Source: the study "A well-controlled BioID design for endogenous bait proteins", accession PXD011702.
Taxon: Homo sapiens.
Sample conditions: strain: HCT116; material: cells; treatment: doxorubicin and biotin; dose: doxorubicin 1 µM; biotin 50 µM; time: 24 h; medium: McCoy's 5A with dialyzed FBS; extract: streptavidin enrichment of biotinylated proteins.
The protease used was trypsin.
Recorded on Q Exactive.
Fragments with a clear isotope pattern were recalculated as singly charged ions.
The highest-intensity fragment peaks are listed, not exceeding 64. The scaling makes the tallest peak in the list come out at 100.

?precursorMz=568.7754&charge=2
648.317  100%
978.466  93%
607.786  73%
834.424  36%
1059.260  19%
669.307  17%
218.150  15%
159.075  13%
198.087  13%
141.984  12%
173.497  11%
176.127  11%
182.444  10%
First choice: ASGSSVTAEEAK
Confidence: 0.90
Chemical formula: C45H77N13O21
Calculated monoisotopic mass: 1135.5357 Da
Precursor error: +0.5 ppm
Explained intensity: 64%
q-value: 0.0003
Protein match: X-ray repair cross-complementing protein 5 (XRCC5, P13010)
Residues: 691-702
Protein's organism: Homo sapiens
Neutral mass: 1135.536 Da
Cleavage: one end was not made by the enzyme
Stretches of unproven order: A1-S2, G3-S4, S5-V6, T7-E10, A11-K12
Peak annotations: b_2 (159.075), b_3-H2O (198.087), y_2 (218.150), y_6 (648.317), y_8 (834.424), y_10 (978.466)